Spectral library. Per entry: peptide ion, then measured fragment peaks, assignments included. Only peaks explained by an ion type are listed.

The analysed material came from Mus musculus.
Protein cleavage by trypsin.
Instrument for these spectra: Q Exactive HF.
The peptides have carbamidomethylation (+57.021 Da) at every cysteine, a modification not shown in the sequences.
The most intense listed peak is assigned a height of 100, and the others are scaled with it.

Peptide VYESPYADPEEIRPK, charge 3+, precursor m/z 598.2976
102.06/4 <imm E>|129.10/10 <y1-H2O>|130.09/5 <y1-NH3>|136.08/70 <imm Y>
147.11/10 <y1>|185.09/3 <internal SP>|233.13/19 <internal PY-CO>|235.14/33 <a2>
244.17/6 <y2>|261.12/10 <internal PY>|263.14/9 <b2>|332.16/5 <internal PYA>
447.19/18 <internal PYAD>|513.35/10 <y4>|625.33/7 <internal PEEIR>|642.39/9 <y5>
771.44/7 <y6>|851.47/3 <y7-NH3>|868.49/100 <y7>|983.51/11 <y8>
1054.54/4 <y9>
Confidence in the match: 0.99